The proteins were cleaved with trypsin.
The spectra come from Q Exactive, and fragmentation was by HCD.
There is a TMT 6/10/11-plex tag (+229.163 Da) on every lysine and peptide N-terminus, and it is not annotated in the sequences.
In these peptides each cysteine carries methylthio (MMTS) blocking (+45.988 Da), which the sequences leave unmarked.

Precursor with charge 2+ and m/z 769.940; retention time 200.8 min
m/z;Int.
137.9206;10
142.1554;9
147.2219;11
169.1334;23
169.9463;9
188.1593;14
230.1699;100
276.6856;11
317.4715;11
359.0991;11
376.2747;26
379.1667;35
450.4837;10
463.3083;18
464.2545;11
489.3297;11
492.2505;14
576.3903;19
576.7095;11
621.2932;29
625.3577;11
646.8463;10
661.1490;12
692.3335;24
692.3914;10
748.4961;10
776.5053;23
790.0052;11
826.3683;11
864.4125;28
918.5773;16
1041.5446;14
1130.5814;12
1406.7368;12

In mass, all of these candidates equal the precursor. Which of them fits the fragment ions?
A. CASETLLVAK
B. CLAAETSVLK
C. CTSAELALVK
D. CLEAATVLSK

D, that is, CLEAATVLSK.

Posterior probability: 99%
Peak identities:
  230.1699 intact tag
  376.2747 y1
  379.1667 b1
  463.3083 y2
  464.2545 a2
  492.2505 b2
  576.3903 y3
  621.2932 b3
  692.3335 b4
  776.5053 y5
  864.4125 b6
  918.5773 y7